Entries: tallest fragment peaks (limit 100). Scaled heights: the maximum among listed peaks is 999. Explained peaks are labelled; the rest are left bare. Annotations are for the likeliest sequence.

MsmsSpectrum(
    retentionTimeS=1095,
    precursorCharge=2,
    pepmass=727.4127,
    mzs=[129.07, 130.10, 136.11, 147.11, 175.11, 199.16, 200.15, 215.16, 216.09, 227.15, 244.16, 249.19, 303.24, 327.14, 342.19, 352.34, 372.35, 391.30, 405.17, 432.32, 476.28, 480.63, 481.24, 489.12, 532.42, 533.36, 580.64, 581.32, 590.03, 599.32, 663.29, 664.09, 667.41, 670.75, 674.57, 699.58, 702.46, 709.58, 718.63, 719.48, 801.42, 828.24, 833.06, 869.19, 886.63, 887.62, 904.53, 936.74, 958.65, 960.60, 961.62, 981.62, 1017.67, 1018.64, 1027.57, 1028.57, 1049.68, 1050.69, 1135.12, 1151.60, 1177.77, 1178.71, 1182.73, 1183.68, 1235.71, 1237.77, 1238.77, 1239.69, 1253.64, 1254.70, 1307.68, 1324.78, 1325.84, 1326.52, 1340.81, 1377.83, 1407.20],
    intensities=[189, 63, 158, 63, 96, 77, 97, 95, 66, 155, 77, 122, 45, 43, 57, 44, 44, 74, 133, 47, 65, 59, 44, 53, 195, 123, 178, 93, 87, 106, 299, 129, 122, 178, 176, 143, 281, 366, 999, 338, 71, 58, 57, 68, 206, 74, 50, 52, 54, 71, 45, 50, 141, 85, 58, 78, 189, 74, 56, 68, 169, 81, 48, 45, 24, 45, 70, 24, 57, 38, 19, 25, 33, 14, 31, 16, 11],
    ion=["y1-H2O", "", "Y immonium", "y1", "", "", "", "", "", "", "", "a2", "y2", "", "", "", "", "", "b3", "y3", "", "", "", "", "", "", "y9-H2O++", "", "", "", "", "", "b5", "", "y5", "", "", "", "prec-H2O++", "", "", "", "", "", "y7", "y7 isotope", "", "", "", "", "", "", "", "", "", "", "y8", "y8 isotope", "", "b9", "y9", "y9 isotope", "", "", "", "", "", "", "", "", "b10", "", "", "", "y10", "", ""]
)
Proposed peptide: IYQYVINKERK, very strong
PTMs: none; Cleavages seen: 9 of 10; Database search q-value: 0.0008; Species: Homo sapiens; Residues the ladder does not order: N7-K8

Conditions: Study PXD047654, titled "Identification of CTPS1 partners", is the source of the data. The specimen is from Homo sapiens. The sample: strain: HEK293T; material: cells; extract: GFP-Trap immunoprecipitate, on-bead tryptic digest. Enzymatic digestion was performed using trypsin. Fragmentation was carried out by HCD, with Orbitrap Fusion as the instrument. Fragments were measured at unit resolution, so match them within 0.5 m/z.